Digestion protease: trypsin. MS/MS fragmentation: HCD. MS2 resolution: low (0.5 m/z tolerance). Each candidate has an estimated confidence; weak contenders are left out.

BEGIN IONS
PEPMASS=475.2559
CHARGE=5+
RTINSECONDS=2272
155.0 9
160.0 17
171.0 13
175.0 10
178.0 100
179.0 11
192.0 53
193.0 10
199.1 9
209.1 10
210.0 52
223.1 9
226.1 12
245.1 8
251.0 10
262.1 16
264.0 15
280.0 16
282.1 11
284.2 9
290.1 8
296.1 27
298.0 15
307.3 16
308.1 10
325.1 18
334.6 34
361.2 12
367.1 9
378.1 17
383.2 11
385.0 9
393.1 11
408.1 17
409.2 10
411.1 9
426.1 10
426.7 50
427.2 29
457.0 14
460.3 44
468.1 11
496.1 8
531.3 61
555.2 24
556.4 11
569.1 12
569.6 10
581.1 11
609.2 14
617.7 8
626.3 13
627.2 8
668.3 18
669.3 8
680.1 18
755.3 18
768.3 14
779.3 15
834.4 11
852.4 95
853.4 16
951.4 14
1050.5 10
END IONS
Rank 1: KPVTEAQSC(+57.02)HLAVVPSHAVVSR
P(correct): 99%
Modified residues: carbamidomethylation on C9
Chemical formula: C102H170N32O31S
Theoretical neutral mass: 2371.2430 Da
Cleavages seen: 14 of 21
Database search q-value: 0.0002
Residues whose order the peaks leave open: K1-P2, A6-A12
Peak identities:
  852.4 y8
  531.3 y5
  426.7 y8^2
  460.3 y4
  334.6 y6^2
  555.2 b5
  755.3 y7
  325.1 b3
  668.3 y6
  408.1 b4-18
  378.1 y7^2 or b7^2
  262.1 y2
  853.4 y8 isotope
  951.4 y9
  626.3 b6 or b11^2
  361.2 y3
  226.1 b2
  556.4 b5 isotope
  834.4 y8-18
  175.0 y1
  1050.5 y10
  209.1 b2-17
  426.1 b4
  669.3 y6 isotope
  245.1 y2-17